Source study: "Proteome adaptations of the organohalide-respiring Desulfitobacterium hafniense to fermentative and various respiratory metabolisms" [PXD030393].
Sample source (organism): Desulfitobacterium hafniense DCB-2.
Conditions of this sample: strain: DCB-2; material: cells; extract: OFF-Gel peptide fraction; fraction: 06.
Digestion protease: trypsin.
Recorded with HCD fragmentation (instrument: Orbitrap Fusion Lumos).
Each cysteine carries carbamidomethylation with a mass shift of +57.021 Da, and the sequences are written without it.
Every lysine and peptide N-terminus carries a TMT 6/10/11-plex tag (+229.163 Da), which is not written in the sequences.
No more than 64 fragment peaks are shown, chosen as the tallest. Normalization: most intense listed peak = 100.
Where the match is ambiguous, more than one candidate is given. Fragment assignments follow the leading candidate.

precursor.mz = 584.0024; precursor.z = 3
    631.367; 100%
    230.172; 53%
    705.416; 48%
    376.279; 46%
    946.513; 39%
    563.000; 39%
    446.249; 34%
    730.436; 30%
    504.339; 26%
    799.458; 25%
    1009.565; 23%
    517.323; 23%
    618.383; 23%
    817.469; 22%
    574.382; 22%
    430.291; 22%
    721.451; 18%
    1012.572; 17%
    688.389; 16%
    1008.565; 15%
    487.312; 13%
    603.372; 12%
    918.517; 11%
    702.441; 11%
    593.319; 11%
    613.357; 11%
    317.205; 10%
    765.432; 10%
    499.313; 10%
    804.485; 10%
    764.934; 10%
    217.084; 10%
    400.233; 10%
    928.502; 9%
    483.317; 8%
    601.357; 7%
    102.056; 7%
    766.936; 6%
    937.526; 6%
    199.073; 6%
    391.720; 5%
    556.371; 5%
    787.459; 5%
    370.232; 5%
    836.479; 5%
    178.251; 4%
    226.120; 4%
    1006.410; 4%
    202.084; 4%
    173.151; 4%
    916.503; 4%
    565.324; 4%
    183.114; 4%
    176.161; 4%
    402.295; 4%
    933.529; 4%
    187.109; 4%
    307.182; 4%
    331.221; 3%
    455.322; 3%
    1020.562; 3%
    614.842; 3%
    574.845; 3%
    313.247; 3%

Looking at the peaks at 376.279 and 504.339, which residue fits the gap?
The two peaks differ by 128.060; this matches glutamine (Q), residue mass 128.059.

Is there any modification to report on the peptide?
None.

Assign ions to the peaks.
y1 +K (376.279) | y2 +Q (504.339) | y3 +N (618.383) | y4 +S (705.416) | y5 +V (804.485) | y6 +E (933.529) | y7 +S (1020.562) | b1 +S (317.205) | b2 +L (430.291) | b3 +S (517.323) | b4 +N (631.367) | b5 +V (730.436) | b6 +S (817.469) | b7 +E (946.513) | y2-NH3 (487.312) | y3-NH3 (601.357) | y4-NH3 (688.389) | y5-NH3 (787.459) | y6-NH3 (916.503) | b3-H2O (499.313) | b4-H2O (613.357) | b6-H2O (799.458) | b7-H2O (928.502) | a2 (402.295) | a4 (603.372) | a5 (702.441) | a7 (918.517) | internal VS (187.109) | internal SE-H2O (199.073) | internal SN (202.084) | internal SE (217.084) | imm E (102.056) | cleaved tag (230.172)

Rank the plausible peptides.
* SLSNVSEVSNQK 99%

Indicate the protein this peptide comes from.
GCN5-related N-acetyltransferase (Dhaf_3210, B8G1H7), residues 151 to 162.

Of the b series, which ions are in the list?
b1, b2, b3, b4, b5, b6 and b7.